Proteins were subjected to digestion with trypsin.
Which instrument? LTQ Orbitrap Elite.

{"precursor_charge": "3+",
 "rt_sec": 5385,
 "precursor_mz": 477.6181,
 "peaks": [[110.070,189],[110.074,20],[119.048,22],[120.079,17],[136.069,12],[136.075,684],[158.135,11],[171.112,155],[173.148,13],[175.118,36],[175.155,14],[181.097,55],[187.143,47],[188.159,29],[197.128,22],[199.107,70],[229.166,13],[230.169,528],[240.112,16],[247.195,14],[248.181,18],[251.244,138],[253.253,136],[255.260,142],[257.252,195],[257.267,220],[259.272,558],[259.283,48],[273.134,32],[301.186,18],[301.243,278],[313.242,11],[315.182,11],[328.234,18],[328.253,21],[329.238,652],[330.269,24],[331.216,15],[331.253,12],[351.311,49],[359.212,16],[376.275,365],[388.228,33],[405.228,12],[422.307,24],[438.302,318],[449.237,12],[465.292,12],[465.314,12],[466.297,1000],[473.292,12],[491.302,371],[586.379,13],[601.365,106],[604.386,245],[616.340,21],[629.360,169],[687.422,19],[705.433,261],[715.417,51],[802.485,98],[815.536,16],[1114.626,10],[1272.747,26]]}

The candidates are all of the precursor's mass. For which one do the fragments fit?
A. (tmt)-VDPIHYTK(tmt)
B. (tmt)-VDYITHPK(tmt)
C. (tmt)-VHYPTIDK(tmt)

It is C, (tmt)-VHYPTIDK(tmt). Matched b and y ions stand at 2 for A, 2 for B and 9 for C.

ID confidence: 99%
Explained peaks: 110.070 -> imm(H), 136.075 -> imm(Y), 171.112 -> int(PT-28), 181.097 -> int(PT-18), 199.107 -> int(PT), 230.169 -> intact tag, 301.243 -> a1, 315.182 -> b3^2+, 329.238 -> b1, 376.275 -> y1, 405.228 -> b5-18^2+, 438.302 -> a2, 466.297 -> b2, 473.292 -> y2-18, 491.302 -> y2, 586.379 -> y3-18, 601.365 -> a3, 604.386 -> y3, 629.360 -> b3, 687.422 -> y4-18, 705.433 -> y4, 802.485 -> y5